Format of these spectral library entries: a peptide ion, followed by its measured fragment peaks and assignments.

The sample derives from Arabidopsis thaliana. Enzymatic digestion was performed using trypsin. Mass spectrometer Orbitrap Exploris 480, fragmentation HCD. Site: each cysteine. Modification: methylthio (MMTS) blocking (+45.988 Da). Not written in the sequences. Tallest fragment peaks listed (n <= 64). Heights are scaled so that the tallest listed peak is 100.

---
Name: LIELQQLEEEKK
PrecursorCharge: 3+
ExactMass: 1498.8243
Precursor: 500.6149
mass_to_charge: [120.081, 129.066, 129.103, 130.087, 136.076, 143.082, 143.118, 147.113, 169.098, 171.113, 175.119, 187.108, 197.129, 199.181, 215.103, 215.140, 225.124, 227.176, 227.296, 240.135, 242.150, 243.135, 257.125, 258.145, 275.208, 286.140, 330.130, 353.182, 356.219, 357.214, 370.209, 371.192, 385.209, 388.233, 401.167, 404.251, 482.225, 498.754, 503.258, 507.269, 507.763, 515.282, 533.294, 572.814, 616.341, 617.304, 628.331, 637.336, 643.235, 643.392, 644.326, 662.337, 693.880, 731.370, 758.262, 775.422, 830.438, 857.330, 885.468, 886.455, 903.480, 1014.514, 1031.540, 1144.623]
rel_int: [10, 7, 38, 11, 19, 7, 85, 20, 11, 53, 12, 45, 23, 100, 47, 38, 15, 23, 15, 9, 13, 27, 7, 13, 21, 87, 32, 21, 14, 16, 7, 7, 9, 7, 36, 10, 10, 10, 8, 15, 19, 7, 14, 13, 7, 14, 16, 15, 7, 7, 9, 32, 9, 23, 24, 36, 10, 7, 8, 20, 26, 15, 16, 9]
assignment: [null, null, "y1-H2O", "y1-NH3", null, null, null, "y1", null, null, null, null, null, "a2", null, null, null, "b2", null, null, null, null, null, "y4-H2O 2+", "y2", null, null, "int ELQ-H2O", "b3", null, "int LQQ", "int ELQ", null, null, null, "y3", null, null, null, "y8-H2O 2+", "y8-NH3 2+", "y4-H2O", "y4", "y9 2+", null, null, "y10-H2O 2+", "y10 2+", null, null, "y5-H2O", "y5", "y11 2+", null, null, "y6", null, null, "y7-H2O", "y7-NH3", "y7", "y8-NH3", "y8", "y9"]
Confidence in the match: 99%

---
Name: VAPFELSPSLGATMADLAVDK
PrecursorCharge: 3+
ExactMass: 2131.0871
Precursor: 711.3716
mass_to_charge: [120.081, 122.082, 129.103, 130.066, 130.087, 136.076, 143.082, 143.118, 147.113, 157.098, 171.114, 173.129, 175.119, 183.149, 185.092, 201.124, 202.083, 205.083, 205.101, 215.140, 217.134, 227.283, 227.299, 229.156, 235.145, 245.129, 262.141, 349.152, 361.209, 371.194, 374.172, 432.248, 445.207, 487.258, 491.255, 508.751, 528.285, 545.330, 550.785, 556.275, 574.288, 618.302, 656.413, 660.359, 685.856, 713.341, 731.397, 740.365, 758.377, 832.432, 857.355, 862.437, 866.549, 928.481, 961.475, 963.490, 1016.498, 1026.520, 1034.518, 1073.531, 1074.556, 1091.546, 1221.619, 1388.715]
rel_int: [65, 13, 17, 11, 11, 29, 18, 19, 26, 16, 27, 38, 13, 11, 15, 17, 14, 15, 21, 11, 27, 13, 100, 22, 17, 25, 34, 25, 20, 17, 60, 22, 11, 26, 11, 11, 11, 22, 11, 13, 25, 19, 27, 43, 20, 11, 94, 16, 19, 19, 19, 48, 29, 22, 53, 54, 17, 18, 27, 11, 34, 52, 16, 14]
assignment: ["imm F", null, "y1-H2O", null, "y1-NH3", null, null, "a2", "y1", "int SP-CO", "b2", "int LS-CO", null, null, "int SP", "int LS", null, null, null, null, "int PF-CO", null, null, null, null, "int PF", "y2", null, "y3", "int ADLA", "int PFE", "y4", "int APFE", "int PFEL", null, null, null, "y5", null, null, "int PFELS", null, null, "y6", "y14-H2O 2+", null, "y7", null, null, null, null, "y8", null, "b9", null, "y9", null, null, "y10", "y11-H2O", null, "y11", null, "y14"]
Confidence in the match: 99%

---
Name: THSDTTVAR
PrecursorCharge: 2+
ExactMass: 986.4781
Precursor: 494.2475
mass_to_charge: [129.102, 150.550, 166.062, 167.093, 169.405, 172.107, 175.119, 184.169, 195.088, 227.289, 227.305, 239.114, 261.157, 319.052, 324.582, 419.316, 427.461, 434.718, 443.723, 446.180, 516.196, 547.321, 592.286, 610.295, 611.351, 631.309, 644.228, 644.286, 662.349, 749.382]
rel_int: [15, 12, 17, 22, 12, 14, 15, 13, 18, 65, 33, 79, 11, 12, 12, 13, 14, 15, 40, 14, 16, 14, 17, 35, 12, 12, 20, 91, 25, 100]
assignment: [null, null, null, null, null, null, "y1", null, null, null, null, "b2", null, null, null, null, null, "y8-H2O 2+", "y8 2+", null, null, "y5", null, null, null, null, null, null, "y6", "y7"]
Confidence in the match: 99%

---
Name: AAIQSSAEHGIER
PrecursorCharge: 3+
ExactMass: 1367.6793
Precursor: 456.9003
mass_to_charge: [129.066, 129.103, 131.082, 131.118, 136.076, 143.082, 147.077, 157.134, 170.093, 171.077, 175.072, 175.120, 185.129, 188.104, 198.088, 199.072, 211.145, 216.098, 225.124, 227.296, 228.099, 242.151, 256.166, 267.110, 286.104, 304.163, 306.168, 329.147, 339.132, 357.141, 361.684, 365.845, 370.689, 406.208, 417.247, 425.721, 440.718, 449.724, 474.268, 475.228, 484.236, 485.201, 493.240, 512.212, 530.746, 539.258, 539.752, 548.264, 548.758, 557.270, 596.293, 611.328, 613.812, 623.243, 680.269, 684.442, 740.370, 811.412, 898.440, 922.396, 967.465, 985.472, 1096.503, 1113.531]
rel_int: [2, 3, 3, 14, 3, 25, 4, 21, 3, 4, 3, 18, 5, 5, 6, 3, 4, 6, 6, 8, 6, 15, 7, 4, 4, 6, 22, 2, 3, 5, 8, 7, 7, 12, 4, 3, 4, 20, 42, 3, 10, 2, 57, 2, 3, 7, 21, 51, 100, 17, 4, 40, 4, 5, 3, 2, 18, 18, 23, 3, 4, 38, 4, 3]
assignment: [null, null, null, null, null, "b2", "int SS-CO", "int AI-CO", null, null, "int SS", "y1", "int AI", "int QS-CO", "int QS-H2O", null, null, "int QS", null, null, null, "int IQ", "b3", "int EH", null, "y2", "y5 2+", null, null, null, "y6-H2O 2+", null, "y6 2+", "y7 2+", "y3", null, "y8-H2O 2+", "y8 2+", "y4", null, "y9-H2O 2+", null, "y9 2+", null, null, null, null, "y10-H2O 2+", "y10-NH3 2+", "y10 2+", null, "y5", "y11 2+", null, null, null, "y6", "y7", "y8", null, "y9-H2O", "y9", "y10-NH3", "y10"]
Confidence in the match: 99%